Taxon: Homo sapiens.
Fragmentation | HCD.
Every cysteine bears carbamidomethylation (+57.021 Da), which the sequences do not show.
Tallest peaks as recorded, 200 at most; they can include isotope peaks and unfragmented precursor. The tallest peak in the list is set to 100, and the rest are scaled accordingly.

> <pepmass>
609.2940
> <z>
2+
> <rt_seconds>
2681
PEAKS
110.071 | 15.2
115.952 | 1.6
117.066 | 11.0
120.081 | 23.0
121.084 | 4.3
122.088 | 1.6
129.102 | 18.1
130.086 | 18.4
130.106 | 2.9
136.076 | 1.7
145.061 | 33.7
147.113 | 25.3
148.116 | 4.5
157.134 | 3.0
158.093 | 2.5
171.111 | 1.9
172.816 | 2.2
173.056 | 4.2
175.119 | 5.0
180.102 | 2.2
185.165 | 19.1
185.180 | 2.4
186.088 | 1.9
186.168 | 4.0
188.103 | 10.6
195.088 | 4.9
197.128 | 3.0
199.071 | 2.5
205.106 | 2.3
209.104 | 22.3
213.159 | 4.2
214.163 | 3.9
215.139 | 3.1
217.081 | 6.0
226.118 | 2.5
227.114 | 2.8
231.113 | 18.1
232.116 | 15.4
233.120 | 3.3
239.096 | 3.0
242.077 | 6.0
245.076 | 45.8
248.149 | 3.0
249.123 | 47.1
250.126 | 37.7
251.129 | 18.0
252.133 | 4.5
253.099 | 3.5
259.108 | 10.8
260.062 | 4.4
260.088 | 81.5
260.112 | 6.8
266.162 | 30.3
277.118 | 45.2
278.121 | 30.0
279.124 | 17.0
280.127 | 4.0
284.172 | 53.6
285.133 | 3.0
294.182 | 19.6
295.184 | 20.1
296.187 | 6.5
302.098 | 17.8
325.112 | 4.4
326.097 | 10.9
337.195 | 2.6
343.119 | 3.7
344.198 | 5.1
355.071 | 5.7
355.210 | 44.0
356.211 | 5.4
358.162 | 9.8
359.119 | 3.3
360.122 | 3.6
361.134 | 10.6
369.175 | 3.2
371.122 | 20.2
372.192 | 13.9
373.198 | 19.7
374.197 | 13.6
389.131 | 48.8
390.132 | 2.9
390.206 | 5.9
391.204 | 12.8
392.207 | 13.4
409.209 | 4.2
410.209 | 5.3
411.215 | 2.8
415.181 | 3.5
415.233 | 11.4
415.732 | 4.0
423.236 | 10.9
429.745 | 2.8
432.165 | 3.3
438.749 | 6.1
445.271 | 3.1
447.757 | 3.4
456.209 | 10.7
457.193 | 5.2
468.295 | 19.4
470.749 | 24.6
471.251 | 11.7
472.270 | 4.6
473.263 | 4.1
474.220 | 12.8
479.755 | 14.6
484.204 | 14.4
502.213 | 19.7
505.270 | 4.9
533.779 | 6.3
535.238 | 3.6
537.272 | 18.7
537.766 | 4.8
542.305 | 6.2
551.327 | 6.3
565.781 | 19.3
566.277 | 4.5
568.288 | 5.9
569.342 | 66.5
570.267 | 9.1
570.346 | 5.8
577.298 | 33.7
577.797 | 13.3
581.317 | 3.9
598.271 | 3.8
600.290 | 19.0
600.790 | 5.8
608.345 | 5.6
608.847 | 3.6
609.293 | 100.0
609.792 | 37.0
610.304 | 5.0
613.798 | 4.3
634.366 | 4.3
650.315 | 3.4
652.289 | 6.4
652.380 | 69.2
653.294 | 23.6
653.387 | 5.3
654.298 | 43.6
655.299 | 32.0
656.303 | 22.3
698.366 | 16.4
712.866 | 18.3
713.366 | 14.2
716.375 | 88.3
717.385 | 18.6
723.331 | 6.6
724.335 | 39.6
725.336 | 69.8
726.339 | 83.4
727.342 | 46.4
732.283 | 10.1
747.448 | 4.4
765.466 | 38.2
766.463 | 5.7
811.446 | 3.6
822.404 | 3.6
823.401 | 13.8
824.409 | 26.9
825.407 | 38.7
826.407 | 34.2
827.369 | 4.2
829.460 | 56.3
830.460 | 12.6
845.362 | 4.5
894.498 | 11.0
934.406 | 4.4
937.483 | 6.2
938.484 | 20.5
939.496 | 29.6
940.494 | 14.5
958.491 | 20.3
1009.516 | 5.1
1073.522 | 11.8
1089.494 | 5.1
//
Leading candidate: SGDELM(ox)TLAHK
P(correct): 99%
Precursor error: -1.9 ppm | Share of listed intensity explained: 49% | Organism: Homo sapiens | Residues whose order the peaks leave open: none
Fragment ions:
ion	m/z
immonium H	110.071
a2	117.066
y1-H2O	129.102
y1-NH3	130.086
y1-H2O 13C	130.106
b2	145.061
y1	147.113
y1 13C	148.116
b3-H2O	242.077
b3	260.088
y2-H2O	266.162
y2	284.172
int GDE	302.098
y3	355.210
y3 13C	356.211
int DEL	358.162
a4	361.134
b4-H2O	371.122
b4	389.131
b4 13C	390.132
int GDEL	415.181
y7^2	415.233
y7^2 13C	415.732
int TLAH	423.236
y8-CH4SO^2	447.757
y4	468.295
y8-H2O^2	470.749
y8-H2O^2 13C	471.251
a5	474.220
y8^2	479.755
b5-H2O	484.204
b5	502.213
y9-CH4SO^2	505.270
y10-CH4SO^2	533.779
y9^2	537.272
y5-H2O	551.327
y10^2	565.781
y5	569.342
y5 13C	570.346
parent-CH4SO^2	577.298
parent-CH4SO^2 13C	577.797
parent-H2O^2	600.290
parent-H2O^2 13C	600.790
parent^2	609.293
parent^2 13C	609.792
y6-CH4SO	652.380
y6-CH4SO 13C	653.387
y6-H2O	698.366
y6	716.375
y6 13C	717.385
b7-H2O	732.283
y7-CH4SO	765.466
y7-CH4SO 13C	766.463
y7-H2O	811.446
y7	829.460
y7 13C	830.460
b8-H2O	845.362
y8-CH4SO	894.498
b9	934.406
y8	958.491
y9	1073.522